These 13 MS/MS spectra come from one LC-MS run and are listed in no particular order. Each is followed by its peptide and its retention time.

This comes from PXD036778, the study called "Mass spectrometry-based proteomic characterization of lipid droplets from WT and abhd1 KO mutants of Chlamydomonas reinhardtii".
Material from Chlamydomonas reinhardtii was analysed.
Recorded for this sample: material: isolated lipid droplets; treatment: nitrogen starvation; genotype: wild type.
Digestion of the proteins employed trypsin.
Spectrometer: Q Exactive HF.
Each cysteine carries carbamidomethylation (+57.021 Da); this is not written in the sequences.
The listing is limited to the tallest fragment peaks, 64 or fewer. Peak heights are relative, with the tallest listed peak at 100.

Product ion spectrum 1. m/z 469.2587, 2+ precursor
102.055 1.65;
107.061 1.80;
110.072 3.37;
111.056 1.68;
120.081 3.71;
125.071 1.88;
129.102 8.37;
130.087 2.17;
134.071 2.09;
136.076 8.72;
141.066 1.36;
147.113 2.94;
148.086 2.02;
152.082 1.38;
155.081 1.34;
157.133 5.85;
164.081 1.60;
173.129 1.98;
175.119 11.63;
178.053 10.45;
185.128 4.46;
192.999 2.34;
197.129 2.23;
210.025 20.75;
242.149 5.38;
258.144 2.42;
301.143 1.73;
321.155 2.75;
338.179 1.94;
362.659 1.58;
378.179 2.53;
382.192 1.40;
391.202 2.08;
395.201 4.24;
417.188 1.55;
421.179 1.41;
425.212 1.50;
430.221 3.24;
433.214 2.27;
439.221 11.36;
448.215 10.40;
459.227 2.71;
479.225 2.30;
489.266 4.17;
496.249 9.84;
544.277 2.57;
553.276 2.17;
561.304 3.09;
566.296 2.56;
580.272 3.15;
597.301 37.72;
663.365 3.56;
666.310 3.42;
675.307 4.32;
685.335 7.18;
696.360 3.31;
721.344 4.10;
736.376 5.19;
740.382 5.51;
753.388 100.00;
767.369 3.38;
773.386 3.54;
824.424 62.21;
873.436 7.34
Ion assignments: 175.119 [y1], 338.179 [y2], 395.201 [y3], 496.249 [y4], 597.301 [y5], 696.360 [y6], 753.388 [y7], 824.424 [y8], 185.128 [b2], 242.149 [b3], 321.155 [y2-NH3], 378.179 [y3-NH3], 479.225 [y4-NH3], 580.272 [y5-NH3], 157.133 [a2], 258.144 [internal GVT], 136.076 [Y immonium]
Best candidate: LAGVTTGYR [secure]
tR = 35.5 min

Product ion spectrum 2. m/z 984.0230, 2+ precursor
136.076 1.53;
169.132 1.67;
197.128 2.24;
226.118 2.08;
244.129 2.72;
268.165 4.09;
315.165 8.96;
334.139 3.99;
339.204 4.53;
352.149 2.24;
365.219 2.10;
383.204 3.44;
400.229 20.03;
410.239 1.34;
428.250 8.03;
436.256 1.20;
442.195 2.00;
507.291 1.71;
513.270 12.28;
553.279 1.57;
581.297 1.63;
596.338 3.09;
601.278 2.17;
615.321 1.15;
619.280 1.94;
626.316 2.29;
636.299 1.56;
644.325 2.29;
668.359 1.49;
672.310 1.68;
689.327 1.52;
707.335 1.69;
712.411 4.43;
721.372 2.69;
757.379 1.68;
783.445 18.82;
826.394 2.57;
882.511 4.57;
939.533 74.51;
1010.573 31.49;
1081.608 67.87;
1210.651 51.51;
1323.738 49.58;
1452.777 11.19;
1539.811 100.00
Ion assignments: 400.229 [y4], 712.411 [y7], 783.445 [y8], 882.511 [y9], 939.533 [y10], 1010.573 [y11], 1081.608 [y12], 1210.651 [y13], 1323.738 [y14], 1452.777 [y15], 1539.811 [y16], 244.129 [b3], 315.165 [b4], 428.250 [b5], 644.325 [b7], 383.204 [y4-NH3], 226.118 [b3-H2O], 410.239 [b5-H2O], 626.316 [b7-H2O], 268.165 [internal LPG], 339.204 [internal ALPG]
Best candidate: ATAAISELEAAGVAQALPGAR [probable]
tR = 121.1 min

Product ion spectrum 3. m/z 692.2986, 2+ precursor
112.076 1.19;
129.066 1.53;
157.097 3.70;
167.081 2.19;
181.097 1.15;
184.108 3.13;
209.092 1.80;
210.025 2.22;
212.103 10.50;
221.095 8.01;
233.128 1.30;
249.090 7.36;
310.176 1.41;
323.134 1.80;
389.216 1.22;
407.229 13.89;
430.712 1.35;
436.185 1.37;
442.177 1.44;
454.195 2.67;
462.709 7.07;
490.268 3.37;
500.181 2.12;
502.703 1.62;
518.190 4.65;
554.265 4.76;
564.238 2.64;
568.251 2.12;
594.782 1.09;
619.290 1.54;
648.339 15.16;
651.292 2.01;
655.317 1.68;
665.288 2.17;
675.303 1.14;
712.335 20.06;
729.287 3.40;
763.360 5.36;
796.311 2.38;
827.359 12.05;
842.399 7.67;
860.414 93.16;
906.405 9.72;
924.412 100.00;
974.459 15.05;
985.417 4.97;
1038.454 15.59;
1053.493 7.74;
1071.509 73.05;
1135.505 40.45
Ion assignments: 310.176 [y2], 407.229 [y3], 554.265 [y4], 655.317 [y5], 712.335 [y6], 827.359 [y7], 924.412 [y8], 462.709 [y8++], 1038.454 [y9], 1135.505 [y10], 249.090 [b2], 729.287 [b7], 389.216 [y3-H2O], 490.268 [y4-CH4SO], 648.339 [y6-CH4SO], 763.360 [y7-CH4SO], 860.414 [y8-CH4SO], 906.405 [y8-H2O], 430.712 [y8-CH4SO++], 454.195 [y8-NH3++], 974.459 [y9-CH4SO], 1071.509 [y10-CH4SO], 442.177 [b4-H2O], 665.288 [b7-CH4SO], 221.095 [a2], 184.108 [internal PN-CO], 212.103 [internal PN], 518.190 [internal PDGTM(+15.99)]
Best candidate: M(+15.99)TPNPDGTM(+15.99)PYK [secure]
tR = 27.0 min

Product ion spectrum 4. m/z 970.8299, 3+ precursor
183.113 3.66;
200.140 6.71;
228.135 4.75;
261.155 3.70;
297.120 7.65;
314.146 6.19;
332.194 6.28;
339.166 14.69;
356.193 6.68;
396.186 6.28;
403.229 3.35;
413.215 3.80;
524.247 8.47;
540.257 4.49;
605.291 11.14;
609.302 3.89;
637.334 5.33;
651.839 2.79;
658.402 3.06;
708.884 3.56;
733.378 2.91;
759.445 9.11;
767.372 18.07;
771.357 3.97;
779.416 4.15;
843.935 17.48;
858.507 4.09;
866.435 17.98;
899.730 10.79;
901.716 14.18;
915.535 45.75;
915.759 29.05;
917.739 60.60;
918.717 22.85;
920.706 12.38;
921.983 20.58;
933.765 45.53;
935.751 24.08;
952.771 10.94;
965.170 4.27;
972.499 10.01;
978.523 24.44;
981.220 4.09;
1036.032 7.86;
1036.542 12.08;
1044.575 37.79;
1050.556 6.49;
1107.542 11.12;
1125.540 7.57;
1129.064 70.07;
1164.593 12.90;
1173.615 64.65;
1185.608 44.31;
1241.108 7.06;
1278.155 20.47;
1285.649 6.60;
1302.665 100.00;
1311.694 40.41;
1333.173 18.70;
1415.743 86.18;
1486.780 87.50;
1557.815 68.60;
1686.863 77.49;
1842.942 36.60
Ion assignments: 261.155 [y3], 332.194 [y4], 403.229 [y5], 658.402 [y7], 759.445 [y8], 858.507 [y9], 915.535 [y10], 1044.575 [y11], 1173.615 [y12], 1302.665 [y13], 651.839 [y13++], 1415.743 [y14], 1486.780 [y15], 1557.815 [y16], 779.416 [y16++], 1686.863 [y17], 843.935 [y17++], 1842.942 [y19], 921.983 [y19++], 978.523 [y20++], 1036.032 [y21++], 1129.064 [y23++], 1185.608 [y24++], 1278.155 [y26++], 228.135 [b2], 356.193 [b3], 413.215 [b4], 1125.540 [b11], 1285.649 [y13-NH3], 1241.108 [y25-NH3++], 1333.173 [y27-H2O++], 339.166 [b3-NH3], 396.186 [b4-NH3], 524.247 [b5-NH3], 637.334 [b6-NH3], 1107.542 [b11-H2O], 200.140 [a2], 965.170 [parent-NH3+++], 314.146 [internal QGQ], 1036.542 [y21++ M+1]
Best candidate: QVQGQLGEDLGVEAALEEEGVTRVAAGGK [secure]
Looks chimeric with: EAAANTAFNAIVSAYNANK [z=2] - 609.302 [y5], 767.372 [y7], 866.435 [y8], 1050.556 [y10], 1164.593 [y11]
tR = 125.3 min

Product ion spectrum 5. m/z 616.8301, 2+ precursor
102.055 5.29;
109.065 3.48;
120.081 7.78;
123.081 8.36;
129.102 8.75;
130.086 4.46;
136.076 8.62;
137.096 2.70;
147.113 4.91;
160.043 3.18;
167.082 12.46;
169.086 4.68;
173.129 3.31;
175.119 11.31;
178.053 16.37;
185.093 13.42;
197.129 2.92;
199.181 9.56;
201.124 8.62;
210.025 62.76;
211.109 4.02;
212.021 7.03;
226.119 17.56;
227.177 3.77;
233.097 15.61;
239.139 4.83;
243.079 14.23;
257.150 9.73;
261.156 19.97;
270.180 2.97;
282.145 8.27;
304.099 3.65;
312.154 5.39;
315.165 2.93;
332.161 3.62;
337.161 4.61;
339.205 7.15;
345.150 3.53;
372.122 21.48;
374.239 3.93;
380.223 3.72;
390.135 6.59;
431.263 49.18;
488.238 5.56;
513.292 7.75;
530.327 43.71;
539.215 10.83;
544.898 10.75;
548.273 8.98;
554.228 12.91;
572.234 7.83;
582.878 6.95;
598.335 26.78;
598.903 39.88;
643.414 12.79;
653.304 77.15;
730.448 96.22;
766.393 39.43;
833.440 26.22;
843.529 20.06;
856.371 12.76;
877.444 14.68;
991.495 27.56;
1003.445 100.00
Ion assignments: 147.113 [y1], 261.156 [y2], 374.239 [y3], 431.263 [y4], 530.327 [y5], 643.414 [y6], 730.448 [y7], 843.529 [y8], 390.135 [b3], 129.102 [y1-H2O], 130.086 [y1-NH3], 243.079 [b2-H2O], 372.122 [b3-H2O], 572.234 [b5-H2O], 102.055 [a1], 233.097 [a2], 270.180 [internal LVG]
Best candidate: EMELSLVGLNK [secure]
tR = 102.9 min

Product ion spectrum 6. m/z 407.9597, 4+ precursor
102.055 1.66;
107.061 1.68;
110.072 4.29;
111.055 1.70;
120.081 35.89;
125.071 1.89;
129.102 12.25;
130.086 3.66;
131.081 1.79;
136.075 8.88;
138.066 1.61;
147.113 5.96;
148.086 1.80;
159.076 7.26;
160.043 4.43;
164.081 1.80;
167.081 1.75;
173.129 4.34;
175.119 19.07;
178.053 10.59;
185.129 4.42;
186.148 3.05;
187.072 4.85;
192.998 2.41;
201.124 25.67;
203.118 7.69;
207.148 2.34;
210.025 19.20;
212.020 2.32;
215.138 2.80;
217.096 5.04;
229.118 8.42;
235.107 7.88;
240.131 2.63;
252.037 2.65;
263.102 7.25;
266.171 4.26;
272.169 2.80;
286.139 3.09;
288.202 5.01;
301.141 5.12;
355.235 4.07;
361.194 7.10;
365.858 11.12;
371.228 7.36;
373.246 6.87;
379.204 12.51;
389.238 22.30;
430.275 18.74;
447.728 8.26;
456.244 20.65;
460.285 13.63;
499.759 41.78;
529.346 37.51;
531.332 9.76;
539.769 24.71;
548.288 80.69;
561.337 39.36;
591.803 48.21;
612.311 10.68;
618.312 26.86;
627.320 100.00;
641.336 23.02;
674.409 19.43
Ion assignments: 175.119 [y1], 531.332 [y4], 266.171 [y4++], 456.244 [y7++], 499.759 [y8++], 548.288 [y9++], 365.858 [y9+++], 591.803 [y10++], 627.320 [y11++], 263.102 [b2], 379.204 [y6-NH3++], 447.728 [y7-NH3++], 539.769 [y9-NH3++], 618.312 [y11-H2O++], 235.107 [a2], 131.081 [internal AS-CO], 159.076 [internal AS], 173.129 [internal SL-CO], 185.129 [internal IA], 201.124 [internal SL], 229.118 [internal DI], 110.072 [H immonium], 120.081 [F immonium]
Best candidate: FDIASPSHQDSLRR [secure]
tR = 42.3 min

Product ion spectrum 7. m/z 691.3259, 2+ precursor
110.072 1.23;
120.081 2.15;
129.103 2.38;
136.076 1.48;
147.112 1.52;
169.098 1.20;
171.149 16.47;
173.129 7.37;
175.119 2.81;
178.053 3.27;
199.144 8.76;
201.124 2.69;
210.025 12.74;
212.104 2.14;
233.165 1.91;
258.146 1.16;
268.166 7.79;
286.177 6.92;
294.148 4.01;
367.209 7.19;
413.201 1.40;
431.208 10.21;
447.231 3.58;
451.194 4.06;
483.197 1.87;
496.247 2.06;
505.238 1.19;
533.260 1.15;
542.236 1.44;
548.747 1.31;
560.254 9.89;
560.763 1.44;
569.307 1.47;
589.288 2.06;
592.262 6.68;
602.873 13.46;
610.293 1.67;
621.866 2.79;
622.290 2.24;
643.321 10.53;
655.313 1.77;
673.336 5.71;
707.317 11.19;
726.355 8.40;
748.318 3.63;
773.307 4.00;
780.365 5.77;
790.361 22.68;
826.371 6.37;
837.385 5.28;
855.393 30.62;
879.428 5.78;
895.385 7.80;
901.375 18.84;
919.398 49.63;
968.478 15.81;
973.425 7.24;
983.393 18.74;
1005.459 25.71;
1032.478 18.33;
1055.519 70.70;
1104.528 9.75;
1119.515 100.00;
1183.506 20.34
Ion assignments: 147.112 [y1], 294.148 [y2], 431.208 [y3], 560.254 [y4], 707.317 [y5], 983.393 [y7], 548.747 [y8++], 1183.506 [y9], 592.262 [y9++], 199.144 [b2], 286.177 [b3], 129.103 [y1-H2O], 367.209 [y3-CH4SO], 542.236 [y4-H2O], 643.321 [y5-CH4SO], 790.361 [y6-CH4SO], 919.398 [y7-CH4SO], 483.197 [y7-H2O++], 1032.478 [y8-CH4SO], 1119.515 [y9-CH4SO], 268.166 [b3-H2O], 171.149 [a2], 110.072 [H immonium], 120.081 [F immonium]
Best candidate: VVSIEM(+15.99)FEHM(+15.99)K [secure]
tR = 62.6 min

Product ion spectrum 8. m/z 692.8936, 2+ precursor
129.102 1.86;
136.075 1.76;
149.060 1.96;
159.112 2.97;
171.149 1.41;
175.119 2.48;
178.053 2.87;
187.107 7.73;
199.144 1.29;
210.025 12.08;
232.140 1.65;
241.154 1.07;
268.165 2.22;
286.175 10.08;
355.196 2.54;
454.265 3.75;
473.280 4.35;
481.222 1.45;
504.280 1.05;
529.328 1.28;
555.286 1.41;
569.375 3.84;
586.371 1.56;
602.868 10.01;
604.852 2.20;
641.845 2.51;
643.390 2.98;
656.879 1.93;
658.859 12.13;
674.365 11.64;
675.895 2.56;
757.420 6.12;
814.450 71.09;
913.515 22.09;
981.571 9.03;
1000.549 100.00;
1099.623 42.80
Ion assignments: 175.119 [y1], 232.140 [y2], 473.280 [y5], 586.371 [y6], 643.390 [y7], 757.420 [y8], 814.450 [y9], 913.515 [y10], 1000.549 [y11], 1099.623 [y12], 187.107 [b2], 286.175 [b3], 268.165 [b3-H2O], 454.265 [b5-H2O], 159.112 [a2], 171.149 [internal VV-CO], 199.144 [internal VV]
Best candidate: SVVVSVGNGLAAVGR [probable]
tR = 88.0 min

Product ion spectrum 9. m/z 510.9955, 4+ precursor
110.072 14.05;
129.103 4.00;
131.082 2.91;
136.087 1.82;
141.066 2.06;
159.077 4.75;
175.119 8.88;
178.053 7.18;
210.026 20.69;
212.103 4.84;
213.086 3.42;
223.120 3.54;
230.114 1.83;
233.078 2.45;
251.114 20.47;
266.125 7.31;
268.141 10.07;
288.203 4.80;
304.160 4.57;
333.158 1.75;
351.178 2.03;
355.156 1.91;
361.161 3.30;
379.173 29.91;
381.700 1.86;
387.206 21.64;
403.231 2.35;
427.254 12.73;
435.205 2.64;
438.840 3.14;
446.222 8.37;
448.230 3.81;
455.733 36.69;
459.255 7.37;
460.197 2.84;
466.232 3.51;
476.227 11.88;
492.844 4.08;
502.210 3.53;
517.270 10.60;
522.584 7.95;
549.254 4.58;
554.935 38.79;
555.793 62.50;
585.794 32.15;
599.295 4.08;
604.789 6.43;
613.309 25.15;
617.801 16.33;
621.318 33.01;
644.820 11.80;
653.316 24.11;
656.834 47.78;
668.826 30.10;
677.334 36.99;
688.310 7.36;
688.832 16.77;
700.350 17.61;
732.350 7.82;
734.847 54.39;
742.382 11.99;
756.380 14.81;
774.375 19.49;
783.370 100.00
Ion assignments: 175.119 [y1], 387.206 [y7++], 455.733 [y8++], 304.160 [y8+++], 555.793 [y10++], 613.309 [y11++], 677.334 [y12++], 734.847 [y13++], 783.370 [y14++], 522.584 [y14+++], 554.935 [y15+++], 251.114 [b2], 379.173 [b3], 476.227 [b4], 688.310 [b6], 756.380 [y7-NH3], 604.789 [y11-NH3++], 668.826 [y12-NH3++], 774.375 [y14-H2O++], 361.161 [b3-H2O], 223.120 [a2], 351.178 [a3], 448.230 [a4], 213.086 [internal PD], 266.125 [internal HQ], 110.072 [H immonium]
Best candidate: (+42.01)-AHQPPDQDSLHGENAARR [secure]
tR = 24.1 min

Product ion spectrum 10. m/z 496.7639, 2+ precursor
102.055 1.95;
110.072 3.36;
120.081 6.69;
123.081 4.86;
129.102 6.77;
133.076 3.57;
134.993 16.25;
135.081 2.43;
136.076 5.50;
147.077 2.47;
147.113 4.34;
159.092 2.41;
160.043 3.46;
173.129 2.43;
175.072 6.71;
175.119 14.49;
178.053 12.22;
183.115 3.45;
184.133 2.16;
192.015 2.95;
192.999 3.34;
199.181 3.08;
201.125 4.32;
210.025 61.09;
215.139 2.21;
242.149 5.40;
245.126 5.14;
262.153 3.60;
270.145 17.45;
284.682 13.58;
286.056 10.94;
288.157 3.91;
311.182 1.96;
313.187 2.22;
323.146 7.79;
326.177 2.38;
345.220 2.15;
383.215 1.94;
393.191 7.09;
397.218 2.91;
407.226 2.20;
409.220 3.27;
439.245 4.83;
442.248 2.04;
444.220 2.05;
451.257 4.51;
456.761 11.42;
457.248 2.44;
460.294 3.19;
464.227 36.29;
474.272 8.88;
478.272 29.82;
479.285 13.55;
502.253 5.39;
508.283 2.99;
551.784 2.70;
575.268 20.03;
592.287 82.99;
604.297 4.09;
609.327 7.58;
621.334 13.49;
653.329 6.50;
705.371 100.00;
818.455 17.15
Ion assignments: 175.119 [y1], 262.153 [y2], 393.191 [y3], 464.227 [y4], 592.287 [y5], 705.371 [y6], 818.455 [y7], 175.072 [b2], 288.157 [b3], 245.126 [y2-NH3], 270.145 [b3-H2O], 147.077 [a2], 173.129 [internal SL-CO], 201.125 [internal SL], 242.149 [internal LQ], 313.187 [internal LQA]
Best candidate: SSLLQAMSR [secure]
tR = 66.4 min

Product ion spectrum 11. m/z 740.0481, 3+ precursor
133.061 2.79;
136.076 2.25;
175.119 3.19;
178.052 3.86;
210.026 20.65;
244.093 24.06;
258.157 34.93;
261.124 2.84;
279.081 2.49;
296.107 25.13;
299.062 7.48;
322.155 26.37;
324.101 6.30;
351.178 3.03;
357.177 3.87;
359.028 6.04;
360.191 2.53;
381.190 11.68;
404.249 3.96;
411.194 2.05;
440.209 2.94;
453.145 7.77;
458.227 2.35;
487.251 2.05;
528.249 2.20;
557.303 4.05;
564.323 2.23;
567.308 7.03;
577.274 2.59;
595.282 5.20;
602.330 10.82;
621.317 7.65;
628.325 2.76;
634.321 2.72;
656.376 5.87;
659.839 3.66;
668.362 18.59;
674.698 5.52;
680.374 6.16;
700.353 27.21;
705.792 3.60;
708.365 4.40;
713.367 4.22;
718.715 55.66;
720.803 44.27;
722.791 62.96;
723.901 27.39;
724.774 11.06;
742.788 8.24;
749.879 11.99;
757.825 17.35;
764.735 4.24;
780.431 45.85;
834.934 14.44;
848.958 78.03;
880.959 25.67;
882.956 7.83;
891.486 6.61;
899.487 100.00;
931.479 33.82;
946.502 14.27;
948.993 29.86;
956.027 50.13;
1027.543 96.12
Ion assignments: 175.119 [y1], 322.155 [y2], 634.321 [y10++], 880.959 [y14++], 931.479 [y15++], 244.093 [b2], 357.177 [b3], 458.227 [b4], 595.282 [b5], 708.365 [b6], 700.353 [b11++], 749.879 [b12++], 834.934 [b14++], 891.486 [b15++], 948.993 [b16++], 258.157 [y2-CH4SO], 557.303 [y5-CH4SO], 656.376 [y6-CH4SO], 602.330 [y10-CH4SO++], 848.958 [y14-CH4SO++], 899.487 [y15-CH4SO++], 440.209 [b4-H2O], 577.274 [b5-H2O], 882.956 [b15-NH3++], 680.374 [a6], 718.715 [parent-CH4SO+++], 136.076 [Y immonium]
Best candidate: DQLTHLKDRYEVVALDM(+15.99)R [secure]
Looks chimeric with: CYEPYVTYGLSK [z=2] - 324.101 [b2], 404.249 [y4], 453.145 [b3], 668.362 [y6], 1027.543 [y9]
tR = 79.7 min

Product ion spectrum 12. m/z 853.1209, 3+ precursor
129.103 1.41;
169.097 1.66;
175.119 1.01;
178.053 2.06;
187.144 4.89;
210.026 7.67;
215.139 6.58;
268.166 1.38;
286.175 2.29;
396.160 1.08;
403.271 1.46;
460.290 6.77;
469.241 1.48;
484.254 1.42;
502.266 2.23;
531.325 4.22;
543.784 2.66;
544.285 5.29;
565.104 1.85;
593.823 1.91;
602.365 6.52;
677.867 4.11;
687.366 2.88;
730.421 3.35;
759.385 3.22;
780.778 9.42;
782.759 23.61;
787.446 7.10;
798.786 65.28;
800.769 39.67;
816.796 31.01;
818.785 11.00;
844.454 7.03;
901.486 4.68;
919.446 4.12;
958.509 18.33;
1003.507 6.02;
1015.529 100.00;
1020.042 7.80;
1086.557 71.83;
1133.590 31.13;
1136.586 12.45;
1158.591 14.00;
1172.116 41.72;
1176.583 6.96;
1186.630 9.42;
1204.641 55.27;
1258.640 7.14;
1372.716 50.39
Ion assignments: 403.271 [y4], 460.290 [y5], 531.325 [y6], 602.365 [y7], 730.421 [y9], 787.446 [y10], 844.454 [y11], 901.486 [y12], 958.509 [y13], 1015.529 [y14], 1086.557 [y15], 543.784 [y15++], 1136.586 [y27++], 1172.116 [y28++], 215.139 [b2], 286.175 [b3], 1133.590 [b11], 1204.641 [b12], 1372.716 [b14], 129.103 [y1-H2O], 268.166 [b3-H2O], 502.266 [b5-H2O], 1186.630 [b12-H2O], 593.823 [b12-H2O++], 677.867 [b14-H2O++], 187.144 [a2], 169.097 [internal AP]
Best candidate: TLASFASLRADAPAVAGGGGGGAAAGAGKK [secure]
tR = 83.7 min

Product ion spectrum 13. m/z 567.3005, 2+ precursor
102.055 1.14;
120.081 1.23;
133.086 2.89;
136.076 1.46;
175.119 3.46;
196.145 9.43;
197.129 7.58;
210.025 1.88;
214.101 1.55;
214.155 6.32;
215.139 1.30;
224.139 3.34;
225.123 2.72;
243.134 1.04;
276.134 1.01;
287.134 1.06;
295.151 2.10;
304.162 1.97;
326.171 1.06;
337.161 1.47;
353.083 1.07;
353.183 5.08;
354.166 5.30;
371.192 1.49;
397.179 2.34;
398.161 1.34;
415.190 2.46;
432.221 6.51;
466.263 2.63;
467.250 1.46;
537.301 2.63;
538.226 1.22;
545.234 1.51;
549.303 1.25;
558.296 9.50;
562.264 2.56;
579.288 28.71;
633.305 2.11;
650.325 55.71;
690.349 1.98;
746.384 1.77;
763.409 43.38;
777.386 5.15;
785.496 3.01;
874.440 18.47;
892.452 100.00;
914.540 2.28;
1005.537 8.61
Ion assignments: 175.119 [y1], 304.162 [y2], 432.221 [y3], 579.288 [y4], 650.325 [y5], 763.409 [y6], 892.452 [y7], 1005.537 [y8], 371.192 [b3], 287.134 [y2-NH3], 415.190 [y3-NH3], 562.264 [y4-NH3], 633.305 [y5-NH3], 746.384 [y6-NH3], 874.440 [y7-H2O], 224.139 [b2-H2O], 225.123 [b2-NH3], 353.183 [b3-H2O], 354.166 [b3-NH3], 466.263 [b4-H2O], 467.250 [b4-NH3], 537.301 [b5-H2O], 214.155 [a2], 558.296 [parent-H2O++], 215.139 [internal IE-CO], 243.134 [internal IE], 276.134 [internal FQ], 102.055 [E immonium], 120.081 [F immonium]
Best candidate: QIELAFQER [secure]
tR = 73.9 min